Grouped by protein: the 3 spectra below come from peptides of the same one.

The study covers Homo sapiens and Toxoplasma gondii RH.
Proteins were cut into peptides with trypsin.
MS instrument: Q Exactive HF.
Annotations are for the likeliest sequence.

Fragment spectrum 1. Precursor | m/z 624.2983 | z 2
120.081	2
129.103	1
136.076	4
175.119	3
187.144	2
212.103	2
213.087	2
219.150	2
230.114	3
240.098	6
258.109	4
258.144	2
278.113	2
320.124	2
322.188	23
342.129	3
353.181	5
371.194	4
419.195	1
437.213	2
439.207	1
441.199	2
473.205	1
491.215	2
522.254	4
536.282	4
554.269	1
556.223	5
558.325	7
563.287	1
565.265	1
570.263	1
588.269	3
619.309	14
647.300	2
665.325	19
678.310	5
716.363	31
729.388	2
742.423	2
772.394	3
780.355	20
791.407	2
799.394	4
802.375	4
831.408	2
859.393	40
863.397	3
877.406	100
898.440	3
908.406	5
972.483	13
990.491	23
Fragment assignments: {"y1 +R": 175.119, "y2 +F": 322.188, "y3 +D": 437.213, "y4 +V": 536.282, "y5 +E": 665.325, "y6 +D": 780.355, "y7 +P": 877.406, "y7(2+)": 439.207, "y8 +L": 990.491, "b2 +QE": 258.109, "b3 +L": 371.194, "y7-H2O": 859.393, "y8-H2O": 972.483, "b2-H2O": 240.098, "b3-H2O": 353.181, "b5-H2O": 565.265, "b8-H2O": 908.406, "a2": 230.114, "PD internal": 213.087, "PDE internal": 342.129, "PDEV internal": 441.199, "EVDF internal": 491.215, "PDEVD internal": 556.223, "Imm-F": 120.081}
Hits:
* QELPDEVDFR: very strong
Another precursor seems to contribute: VFDGIPPPYDK, charge 2, m/z 624.32; its peaks: b4 419.195, y4 522.254, y5 619.309, y6 716.363

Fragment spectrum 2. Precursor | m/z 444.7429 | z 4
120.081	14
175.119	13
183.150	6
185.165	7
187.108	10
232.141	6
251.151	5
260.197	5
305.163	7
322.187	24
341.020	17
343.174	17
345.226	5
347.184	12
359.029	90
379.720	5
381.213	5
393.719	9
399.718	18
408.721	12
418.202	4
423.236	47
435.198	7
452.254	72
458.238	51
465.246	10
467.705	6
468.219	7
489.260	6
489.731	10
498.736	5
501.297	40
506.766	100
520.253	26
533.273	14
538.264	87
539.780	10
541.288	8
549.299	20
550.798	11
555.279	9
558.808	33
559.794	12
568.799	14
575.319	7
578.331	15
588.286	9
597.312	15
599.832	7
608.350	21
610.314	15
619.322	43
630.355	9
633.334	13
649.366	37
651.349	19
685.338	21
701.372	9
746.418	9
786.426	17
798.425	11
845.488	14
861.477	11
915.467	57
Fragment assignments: {"y1 +R": 175.119, "y2 +F": 322.187, "y3 +T": 423.236, "y4 +D": 538.264, "y5 +L": 651.349, "y7 +PL": 861.477, "b4": 465.246, "b5 +I": 578.331, "b6 +A": 649.366, "b7 +H": 786.426, "b7(2+)": 393.719, "b8 +E": 915.467, "b8(2+)": 458.238, "b9(2+) +P": 506.766, "y2-NH3": 305.163, "y4-H2O": 520.253, "y5-H2O": 633.334, "y6-H2O": 746.418, "a2": 187.108, "LH internal": 251.151, "AHEP internal": 435.198, "Imm-F": 120.081}
Hits:
* DVLHIAHEPLLDTFR: very strong

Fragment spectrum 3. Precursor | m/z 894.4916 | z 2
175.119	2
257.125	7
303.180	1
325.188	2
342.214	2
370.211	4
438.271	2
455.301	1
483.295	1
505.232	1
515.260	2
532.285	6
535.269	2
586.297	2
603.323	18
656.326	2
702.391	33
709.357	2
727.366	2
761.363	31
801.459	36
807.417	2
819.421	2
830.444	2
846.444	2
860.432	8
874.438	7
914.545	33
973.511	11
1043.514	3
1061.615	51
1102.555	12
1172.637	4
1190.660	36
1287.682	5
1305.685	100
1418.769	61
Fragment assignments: {"y1 +R": 175.119, "y2 +Q": 303.180, "y4 +TQ": 532.285, "y5 +A": 603.323, "y6 +V": 702.391, "y7 +V": 801.459, "y8 +L": 914.545, "y9 +F": 1061.615, "y10 +E": 1190.660, "y11 +D": 1305.685, "y12 +L": 1418.769, "b3 +AGQ": 257.125, "b4 +L": 370.211, "b5 +L": 483.295, "b7 +DE": 727.366, "b8 +F": 874.438, "y4-NH3": 515.260, "y5-NH3": 586.297, "y10-H2O": 1172.637, "y11-H2O": 1287.682, "b7-H2O": 709.357, "a4": 342.214, "a5": 455.301, "a8": 846.444, "LDEF internal": 505.232}
Hits:
* AGQLLDEFLVVATQQR: very strong
Another precursor seems to contribute: LTNLEEFMAANNNLELVPESLC[+57.0215]R, charge 3, m/z 893.11; its peaks: y4 535.269, y6 761.363, y7 860.432, y8 973.511, y9 1102.555

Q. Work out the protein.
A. Pescadillo homolog (BN1205_091780, B6KF87, Toxoplasma gondii).

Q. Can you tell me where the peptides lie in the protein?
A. DVLHIAHEPLLDTFR (63-77), AGQLLDEFLVVATQQR (157-172), QELPDEVDFR (205-214).

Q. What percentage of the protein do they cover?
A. covered=41; length=733 residues; coverage=6%